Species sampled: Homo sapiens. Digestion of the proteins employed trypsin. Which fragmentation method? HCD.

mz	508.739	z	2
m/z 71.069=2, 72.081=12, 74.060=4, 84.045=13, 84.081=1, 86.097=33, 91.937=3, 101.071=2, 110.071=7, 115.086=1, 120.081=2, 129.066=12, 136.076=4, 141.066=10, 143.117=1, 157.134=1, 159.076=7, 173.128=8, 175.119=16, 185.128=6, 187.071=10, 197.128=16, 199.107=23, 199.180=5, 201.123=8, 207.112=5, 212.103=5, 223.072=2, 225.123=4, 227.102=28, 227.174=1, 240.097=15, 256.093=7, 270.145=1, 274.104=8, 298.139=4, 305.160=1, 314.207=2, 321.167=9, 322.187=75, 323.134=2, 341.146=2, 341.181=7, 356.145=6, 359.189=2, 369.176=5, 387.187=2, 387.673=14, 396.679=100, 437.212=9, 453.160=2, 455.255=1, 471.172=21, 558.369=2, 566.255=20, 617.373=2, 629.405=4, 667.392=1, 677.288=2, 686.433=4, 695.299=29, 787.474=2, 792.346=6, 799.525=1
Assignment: [Gln->pyro-Glu]-QLPEEDFR [99%]
Mods: cyclisation to pyroglutamate on the N-terminus; Chemical formula: C45H65N11O16; Explained intensity: 63%; Measured neutral mass: 1015.463 Da; Residues whose order the peaks leave open: Q1-L2, P3-E4
Peak identities:
m/z 71.069=2 <?>, 72.081=12 <?>, 74.060=4 <?>, 84.045=13 <a1>, 84.081=1 <?>, 86.097=33 <imm(L/I)>, 91.937=3 <?>, 101.071=2 <imm(Q)>, 110.071=7 <?>, 115.086=1 <?>, 120.081=2 <imm(F)>, 129.066=12 <?>, 136.076=4 <?>, 141.066=10 <?>, 143.117=1 <?>, 157.134=1 <?>, 159.076=7 <?>, 173.128=8 <?>, 175.119=16 <y1>, 185.128=6 <?>, 187.071=10 <?>, 197.128=16 <a2>, 199.107=23 <int PE-CO>, 199.180=5 <?>, 201.123=8 <?>, 207.112=5 <b2-H2O>, 212.103=5 <?>, 223.072=2 <?>, 225.123=4 <b2>, 227.102=28 <int PE>, 227.174=1 <?>, 240.097=15 <?>, 256.093=7 <?>, 270.145=1 <?>, 274.104=8 <?>, 298.139=4 <?>, 305.160=1 <y2-NH3>, 314.207=2 <?>, 321.167=9 <?>, 322.187=75 <y2>, 323.134=2 <?>, 341.146=2 <?>, 341.181=7 <?>, 356.145=6 <int PEE>, 359.189=2 <?>, 369.176=5 <?>, 387.187=2 <?>, 387.673=14 <y6-H2O 2+>, 396.679=100 <y6 2+>, 437.212=9 <y3>, 453.160=2 <?>, 455.255=1 <?>, 471.172=21 <int PEED>, 558.369=2 <?>, 566.255=20 <y4>, 617.373=2 <?>, 629.405=4 <?>, 667.392=1 <?>, 677.288=2 <?>, 686.433=4 <?>, 695.299=29 <?>, 787.474=2 <?>, 792.346=6 <y6>, 799.525=1 <?>